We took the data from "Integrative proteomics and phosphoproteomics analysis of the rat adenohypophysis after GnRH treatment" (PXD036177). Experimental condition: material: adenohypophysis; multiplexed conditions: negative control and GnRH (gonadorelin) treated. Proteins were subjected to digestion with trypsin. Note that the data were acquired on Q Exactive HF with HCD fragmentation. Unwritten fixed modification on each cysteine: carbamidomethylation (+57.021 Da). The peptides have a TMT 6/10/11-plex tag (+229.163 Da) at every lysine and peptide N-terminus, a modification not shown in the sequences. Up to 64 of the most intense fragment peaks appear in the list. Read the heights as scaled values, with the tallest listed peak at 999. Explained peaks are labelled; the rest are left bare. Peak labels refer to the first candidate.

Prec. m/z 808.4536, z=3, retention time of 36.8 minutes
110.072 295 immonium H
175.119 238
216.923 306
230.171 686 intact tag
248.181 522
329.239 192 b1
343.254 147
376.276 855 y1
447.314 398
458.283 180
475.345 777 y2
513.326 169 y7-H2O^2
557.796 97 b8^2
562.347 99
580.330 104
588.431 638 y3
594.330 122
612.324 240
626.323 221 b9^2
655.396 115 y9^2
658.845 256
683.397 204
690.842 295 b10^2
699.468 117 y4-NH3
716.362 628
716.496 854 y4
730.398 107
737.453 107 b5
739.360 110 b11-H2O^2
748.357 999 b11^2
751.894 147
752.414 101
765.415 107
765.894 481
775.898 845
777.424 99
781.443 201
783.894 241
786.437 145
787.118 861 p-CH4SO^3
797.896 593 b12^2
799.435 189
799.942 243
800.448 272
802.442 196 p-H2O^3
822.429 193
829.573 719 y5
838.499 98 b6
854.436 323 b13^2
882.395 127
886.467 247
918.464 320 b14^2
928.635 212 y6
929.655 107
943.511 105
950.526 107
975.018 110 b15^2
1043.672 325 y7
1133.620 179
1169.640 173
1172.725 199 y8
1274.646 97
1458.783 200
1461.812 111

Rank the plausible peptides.
VGLTHTM[Oxidation]EHEDVIQIVK
Reliability: firm, 99%
Could also be: -